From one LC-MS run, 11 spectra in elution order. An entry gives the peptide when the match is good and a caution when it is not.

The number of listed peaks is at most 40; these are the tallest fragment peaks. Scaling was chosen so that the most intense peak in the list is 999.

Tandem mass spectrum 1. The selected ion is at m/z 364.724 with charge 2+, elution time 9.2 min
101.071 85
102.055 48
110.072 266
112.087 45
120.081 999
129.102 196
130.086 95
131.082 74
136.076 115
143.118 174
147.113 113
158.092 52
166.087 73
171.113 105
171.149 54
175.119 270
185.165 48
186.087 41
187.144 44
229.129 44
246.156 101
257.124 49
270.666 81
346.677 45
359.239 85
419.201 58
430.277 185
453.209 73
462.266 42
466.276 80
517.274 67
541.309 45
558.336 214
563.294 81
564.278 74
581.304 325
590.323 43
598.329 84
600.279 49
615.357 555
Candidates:
1. IGQAIAR - highly likely, 85%
2. LGQAIAR - less likely, 10%
Calculated monoisotopic mass: 727.4341 Da
Matched intensity: 40%
Explained peaks for the leading candidate:
615.357 → y6
175.119 → y1
558.336 → y5
430.277 → y4
143.118 → a2
171.113 → b2
246.156 → y2
101.071 → imm Q
359.239 → y3
598.329 → y6-NH3
158.092 → y1-NH3
257.124 → int GQA
112.087 → imm R-NH3
541.309 → y5-NH3
229.129 → y2-NH3

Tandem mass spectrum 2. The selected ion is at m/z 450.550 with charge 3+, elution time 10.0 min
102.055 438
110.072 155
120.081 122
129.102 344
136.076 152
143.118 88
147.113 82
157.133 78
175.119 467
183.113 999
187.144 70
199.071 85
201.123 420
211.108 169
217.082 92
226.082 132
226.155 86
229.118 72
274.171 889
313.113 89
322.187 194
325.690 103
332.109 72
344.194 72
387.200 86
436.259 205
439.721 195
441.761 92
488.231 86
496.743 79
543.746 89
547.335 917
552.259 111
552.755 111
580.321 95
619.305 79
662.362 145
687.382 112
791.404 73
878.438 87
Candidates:
1. EVENSEDPKFR - almost certain, 99%
Calculated monoisotopic mass: 1348.6259 Da
Matched intensity: 62%
Explained peaks:
547.335 → y4
274.171 → y4^2
175.119 → y1
102.055 → a1
201.123 → a2
439.721 → y7^2
322.187 → y2
211.108 → b2-H2O
662.362 → y5
120.081 → imm F
552.755 → y9-NH3^2
552.259 → y9-H2O^2
217.082 → int SE
878.438 → y7
387.200 → y6-H2O^2
488.231 → y8-NH3^2
226.155 → int PK
199.071 → int SE-H2O
496.743 → y8^2
791.404 → y6
332.109 → int SED
229.118 → b2

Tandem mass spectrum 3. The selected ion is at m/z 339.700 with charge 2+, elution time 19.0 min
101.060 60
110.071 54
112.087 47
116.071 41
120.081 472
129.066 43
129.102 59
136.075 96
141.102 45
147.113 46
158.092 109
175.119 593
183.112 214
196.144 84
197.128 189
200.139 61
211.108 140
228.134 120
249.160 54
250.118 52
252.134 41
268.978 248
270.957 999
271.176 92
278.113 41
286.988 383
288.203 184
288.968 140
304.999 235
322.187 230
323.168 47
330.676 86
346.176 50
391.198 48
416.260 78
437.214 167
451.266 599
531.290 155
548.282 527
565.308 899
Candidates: no reliable match

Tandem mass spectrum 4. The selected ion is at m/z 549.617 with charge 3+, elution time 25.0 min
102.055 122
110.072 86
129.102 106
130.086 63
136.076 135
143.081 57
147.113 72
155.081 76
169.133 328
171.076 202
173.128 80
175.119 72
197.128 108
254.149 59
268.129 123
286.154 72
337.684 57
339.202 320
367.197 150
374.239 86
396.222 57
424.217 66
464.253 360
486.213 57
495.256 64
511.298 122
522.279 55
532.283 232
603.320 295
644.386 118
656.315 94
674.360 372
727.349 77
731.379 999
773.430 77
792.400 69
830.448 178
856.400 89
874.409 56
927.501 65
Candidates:
1. EAM(ox)RIGAEVYHNLK - highly likely, 90%
Calculated monoisotopic mass: 1645.8246 Da
Matched intensity: 28%
Explained peaks:
674.360 → y5
136.076 → imm Y
511.298 → y4
102.055 → a1
129.102 → y1-H2O
656.315 → b6-H2O
856.400 → b8-H2O
110.072 → imm H
374.239 → y3
773.430 → y6
727.349 → b7-H2O
147.113 → y1
130.086 → y1-NH3
486.213 → b4-H2O
337.684 → y5^2
874.409 → b8

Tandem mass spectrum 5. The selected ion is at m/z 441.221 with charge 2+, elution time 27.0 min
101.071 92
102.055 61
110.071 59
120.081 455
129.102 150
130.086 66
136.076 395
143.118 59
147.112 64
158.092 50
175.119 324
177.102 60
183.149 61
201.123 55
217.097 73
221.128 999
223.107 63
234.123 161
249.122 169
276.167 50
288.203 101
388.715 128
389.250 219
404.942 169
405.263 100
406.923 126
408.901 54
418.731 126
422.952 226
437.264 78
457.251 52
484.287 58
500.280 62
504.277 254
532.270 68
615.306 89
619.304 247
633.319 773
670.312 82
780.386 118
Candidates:
1. TFEDITR - almost certain, 99%
Calculated monoisotopic mass: 880.4290 Da
Matched intensity: 54%
Explained peaks:
221.128 → a2
633.319 → y5
120.081 → imm F
175.119 → y1
504.277 → y4
389.250 → y3
249.122 → b2
780.386 → y6
615.306 → y5-H2O
102.055 → imm E
276.167 → y2
158.092 → y1-NH3

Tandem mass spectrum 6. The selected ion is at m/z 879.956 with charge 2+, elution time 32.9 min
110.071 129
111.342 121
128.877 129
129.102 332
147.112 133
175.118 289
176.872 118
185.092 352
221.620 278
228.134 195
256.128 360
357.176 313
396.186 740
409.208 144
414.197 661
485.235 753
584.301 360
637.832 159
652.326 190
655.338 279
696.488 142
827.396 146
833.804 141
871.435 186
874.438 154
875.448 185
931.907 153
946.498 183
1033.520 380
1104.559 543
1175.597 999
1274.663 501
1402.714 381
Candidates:
1. (ac)-AAATGAVAASAASGQAEGKK - almost certain, 99%
Calculated monoisotopic mass: 1757.8908 Da
Matched intensity: 79%
Explained peaks:
1175.597 → y13
485.235 → b6
396.186 → b5-H2O
414.197 → b5
1104.559 → y12
1274.663 → y14
1402.714 → y16
1033.520 → y11
256.128 → b3
584.301 → b7
185.092 → b2
129.102 → y1-H2O
357.176 → b4
655.338 → b8
228.134 → a3
871.435 → parent-NH3^2
875.448 → y9
946.498 → y10
637.832 → y14^2
147.112 → y1

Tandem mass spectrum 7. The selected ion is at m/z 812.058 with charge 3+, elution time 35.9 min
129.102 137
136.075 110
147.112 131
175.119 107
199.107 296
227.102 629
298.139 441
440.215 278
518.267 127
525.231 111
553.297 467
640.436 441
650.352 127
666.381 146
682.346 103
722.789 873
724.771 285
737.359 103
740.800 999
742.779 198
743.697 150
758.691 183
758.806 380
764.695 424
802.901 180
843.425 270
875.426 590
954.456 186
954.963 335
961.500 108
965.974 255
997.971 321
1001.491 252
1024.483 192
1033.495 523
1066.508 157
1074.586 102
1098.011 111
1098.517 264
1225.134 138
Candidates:
1. AAPEASGTPSSDAVSRLEEEM(ox)RK - highly likely, 90%
Calculated monoisotopic mass: 2433.1442 Da
Matched intensity: 44%
Explained peaks:
875.426 → y15^2
1033.495 → y19^2
298.139 → int APE
764.695 → y21^3
954.963 → y17^2 iso1
997.971 → y18^2
440.215 → b5
843.425 → y15-CH4SO^2
1098.517 → y20^2 iso1
965.974 → y18-CH4SO^2
1001.491 → y19-CH4SO^2
1024.483 → y19-H2O^2
954.456 → y17^2
129.102 → y1-H2O
147.112 → y1
650.352 → y11-CH4SO^2
1098.011 → y20^2
682.346 → y11^2

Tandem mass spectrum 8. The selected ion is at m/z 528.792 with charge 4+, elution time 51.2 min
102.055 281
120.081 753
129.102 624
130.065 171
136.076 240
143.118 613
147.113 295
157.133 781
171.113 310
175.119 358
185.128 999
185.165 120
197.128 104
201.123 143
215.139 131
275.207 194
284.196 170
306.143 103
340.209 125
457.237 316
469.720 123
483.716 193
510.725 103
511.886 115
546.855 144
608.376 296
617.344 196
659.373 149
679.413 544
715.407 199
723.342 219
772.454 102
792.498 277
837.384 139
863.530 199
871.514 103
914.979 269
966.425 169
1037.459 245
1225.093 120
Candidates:
1. IAVPRNPEENEAIASFVKK - highly likely, 90%
Calculated monoisotopic mass: 2111.1375 Da
Matched intensity: 67%
Explained peaks:
185.128 → b2
157.133 → a2
120.081 → imm F
129.102 → y1-H2O
143.118 → int AV-CO
679.413 → y6
171.113 → int AV
608.376 → y5
147.113 → y1
102.055 → imm E
792.498 → y7
914.979 → y16^2
723.342 → int PRNPEE
863.530 → y8
275.207 → y2
284.196 → b3
340.209 → y6^2
197.128 → int VP
306.143 → int ASF

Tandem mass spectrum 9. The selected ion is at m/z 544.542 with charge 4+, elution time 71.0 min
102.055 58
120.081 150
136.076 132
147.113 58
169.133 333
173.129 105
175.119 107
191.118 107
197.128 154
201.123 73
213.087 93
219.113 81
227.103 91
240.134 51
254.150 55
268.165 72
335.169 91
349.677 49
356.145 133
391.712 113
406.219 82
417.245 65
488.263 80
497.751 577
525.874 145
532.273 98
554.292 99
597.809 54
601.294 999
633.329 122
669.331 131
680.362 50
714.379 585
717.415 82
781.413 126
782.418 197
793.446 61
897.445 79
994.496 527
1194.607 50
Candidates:
1. SRLEDIPVASLPDLHDIER - almost certain, 99%
Calculated monoisotopic mass: 2174.1331 Da
Matched intensity: 77%
Explained peaks:
601.294 → b5
714.379 → b6
497.751 → y8^2
994.496 → y8
169.133 → int PV-CO
782.418 → y6
197.128 → int PV
669.331 → y5
633.329 → y11^2
391.712 → y6^2
175.119 → y1
173.129 → int SL-CO
554.292 → y9^2
532.273 → y4
213.087 → int PD
335.169 → y5^2
406.219 → b7^2
897.445 → y7
201.123 → int SL
268.165 → int PVA
417.245 → y3
102.055 → imm E
597.809 → y10^2
1194.607 → y10

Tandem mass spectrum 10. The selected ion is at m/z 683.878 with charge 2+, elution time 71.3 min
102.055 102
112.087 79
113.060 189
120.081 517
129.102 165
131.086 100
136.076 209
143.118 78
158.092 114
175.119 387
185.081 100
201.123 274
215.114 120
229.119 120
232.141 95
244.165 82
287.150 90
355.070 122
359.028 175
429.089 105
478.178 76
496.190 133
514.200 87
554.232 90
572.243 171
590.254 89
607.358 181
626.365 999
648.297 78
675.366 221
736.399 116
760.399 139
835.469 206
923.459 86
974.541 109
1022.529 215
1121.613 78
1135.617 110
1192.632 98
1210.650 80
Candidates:
1. DLFRVEYVIGR - almost certain, 99%
Calculated monoisotopic mass: 1365.7405 Da
Matched intensity: 69%
Explained peaks:
626.365 → y10^2
120.081 → imm F
175.119 → y1
201.123 → a2
675.366 → parent-NH3^2
1022.529 → b8
136.076 → imm Y
835.469 → y7
607.358 → y5
760.399 → b6
229.119 → b2
215.114 → y2-NH3
736.399 → y6
158.092 → y1-NH3
1135.617 → b9
974.541 → y8-NH3
102.055 → imm E
1192.632 → b10
232.141 → y2
923.459 → b7
112.087 → imm R-NH3
1121.613 → y9-NH3

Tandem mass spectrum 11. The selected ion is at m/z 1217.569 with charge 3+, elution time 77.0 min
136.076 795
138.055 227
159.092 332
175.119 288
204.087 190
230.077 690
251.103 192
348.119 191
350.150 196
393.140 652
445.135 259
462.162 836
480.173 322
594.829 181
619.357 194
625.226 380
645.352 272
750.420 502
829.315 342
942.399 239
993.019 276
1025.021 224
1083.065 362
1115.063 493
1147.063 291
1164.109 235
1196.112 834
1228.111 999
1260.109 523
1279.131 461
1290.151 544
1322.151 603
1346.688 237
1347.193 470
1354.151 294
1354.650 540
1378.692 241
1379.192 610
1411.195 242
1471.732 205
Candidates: unknown

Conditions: Organism of origin: Homo sapiens. Experimental condition: material: lung tissue, laser capture microdissected; clinical group: non-fibrotic control. The digestion used trypsin. Setup: Q Exactive HF, HCD.